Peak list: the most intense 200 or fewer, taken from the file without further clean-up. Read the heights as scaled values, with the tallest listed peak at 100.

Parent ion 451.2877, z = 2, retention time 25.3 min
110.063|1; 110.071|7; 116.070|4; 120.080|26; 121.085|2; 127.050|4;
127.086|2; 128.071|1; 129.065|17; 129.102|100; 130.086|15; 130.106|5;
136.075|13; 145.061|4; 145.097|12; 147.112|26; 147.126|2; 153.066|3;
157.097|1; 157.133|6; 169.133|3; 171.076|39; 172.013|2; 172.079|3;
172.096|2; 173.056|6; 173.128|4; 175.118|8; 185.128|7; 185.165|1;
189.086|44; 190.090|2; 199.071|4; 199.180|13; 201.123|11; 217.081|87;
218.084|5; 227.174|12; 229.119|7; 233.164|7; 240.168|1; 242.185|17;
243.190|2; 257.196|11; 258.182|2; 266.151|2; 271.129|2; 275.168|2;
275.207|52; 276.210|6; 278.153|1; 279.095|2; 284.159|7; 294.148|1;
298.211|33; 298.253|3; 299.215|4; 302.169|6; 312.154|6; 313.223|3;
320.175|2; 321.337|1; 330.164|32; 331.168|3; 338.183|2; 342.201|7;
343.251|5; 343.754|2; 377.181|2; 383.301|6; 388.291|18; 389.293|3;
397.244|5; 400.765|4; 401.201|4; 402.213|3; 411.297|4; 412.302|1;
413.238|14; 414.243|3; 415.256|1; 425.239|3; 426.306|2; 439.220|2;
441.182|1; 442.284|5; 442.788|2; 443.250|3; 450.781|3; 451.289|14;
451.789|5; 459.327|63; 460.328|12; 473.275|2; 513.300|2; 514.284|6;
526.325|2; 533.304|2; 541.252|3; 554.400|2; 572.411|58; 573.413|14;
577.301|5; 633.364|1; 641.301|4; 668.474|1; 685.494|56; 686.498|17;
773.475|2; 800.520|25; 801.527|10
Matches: {"TDLLAIKK": "very high"}
Precursor error: -4.0 ppm
Cleavages seen: 7 of 7
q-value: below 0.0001
Neutral mass: 900.561 Da
Marked peaks: 147.112 [y1]; 275.207 [y2]; 388.291 [y3]; 459.327 [y4]; 572.411 [y5]; 685.494 [y6]; 343.251 [y6(2+)]; 800.520 [y7]; 400.765 [y7(2+)]; 217.081 [b2]; 330.164 [b3]; 443.250 [b4]; 514.284 [b5]; 129.102 [y1-18]; 130.086 [y1-17]; 257.196 [y2-18]; 258.182 [y2-17]; 668.474 [y6-17]; 199.071 [b2-18]; 312.154 [b3-18]; 425.239 [b4-18]; 189.086 [a2]; 302.169 [a3]; 415.256 [a4]; 442.284 [precursor-18(2+)]; 451.289 [precursor(2+)]; 157.133 [int(LA-28)]; 185.128 [int(LA)]; 199.180 [int(LL-28)]; 201.123 [int(DL-28)]; 227.174 [int(LL)]; 229.119 [int(DL)]; 242.185 [int(IK)]; 298.211 [int(LLA)]; 313.223 [int(AIK)]; 342.201 [int(DLL)]; 411.297 [int(LLAI)]; 413.238 [int(DLLA)]; 426.306 [int(LAIK)]; 130.106 [y1-18 iso1]; 190.090 [a2 iso1]; 218.084 [b2 iso1]; 243.190 [int(IK) iso1]; 276.210 [y2 iso1]; 299.215 [int(LLA) iso1]; 331.168 [b3 iso1]; 343.754 [y6(2+) iso1]; 389.293 [y3 iso1]; 412.302 [int(LLAI) iso1]; 414.243 [int(DLLA) iso1]; 442.788 [precursor-18(2+) iso1]; 451.789 [precursor(2+) iso1]; 460.328 [y4 iso1]; 573.413 [y5 iso1]; 686.498 [y6 iso1]; 801.527 [y7 iso1]

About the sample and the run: Protease: trypsin. Instrument used: Orbitrap Exploris 480. Fragmentation used: HCD.